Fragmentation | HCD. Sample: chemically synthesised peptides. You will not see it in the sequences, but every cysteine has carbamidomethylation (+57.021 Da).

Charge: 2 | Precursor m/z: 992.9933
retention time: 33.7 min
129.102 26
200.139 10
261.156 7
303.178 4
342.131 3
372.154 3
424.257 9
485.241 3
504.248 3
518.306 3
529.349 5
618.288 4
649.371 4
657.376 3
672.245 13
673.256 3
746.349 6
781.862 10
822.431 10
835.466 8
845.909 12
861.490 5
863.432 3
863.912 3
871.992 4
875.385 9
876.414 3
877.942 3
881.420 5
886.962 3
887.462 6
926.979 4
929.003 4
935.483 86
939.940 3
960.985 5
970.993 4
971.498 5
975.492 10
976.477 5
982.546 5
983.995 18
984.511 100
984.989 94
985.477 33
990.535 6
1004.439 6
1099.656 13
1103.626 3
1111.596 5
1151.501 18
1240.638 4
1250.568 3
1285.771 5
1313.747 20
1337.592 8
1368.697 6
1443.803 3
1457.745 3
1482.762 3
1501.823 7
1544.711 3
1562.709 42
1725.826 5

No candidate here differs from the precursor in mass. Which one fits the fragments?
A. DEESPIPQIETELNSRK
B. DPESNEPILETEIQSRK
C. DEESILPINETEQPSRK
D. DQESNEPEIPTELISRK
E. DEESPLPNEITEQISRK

B (DPESNEPILETEIQSRK).

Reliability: very high
Annotated peaks: 518.306 = y4; 861.490 = y7 +TEI; 990.535 = y8 +E; 1103.626 = y9 +L; 1313.747 = y11 +PI; 657.376 = y11(2+); 822.431 = y14(2+) +SNE; 886.962 = y15(2+) +E; 935.483 = y16(2+) +P; 342.131 = b3 +DPE; 672.245 = b6 +SNE; 129.102 = y1-H2O; 877.942 = y15-H2O(2+); 926.979 = y16-NH3(2+); 1337.592 = b12-NH3; 983.995 = precursor-H2O(2+); 887.462 = y15(2+)+i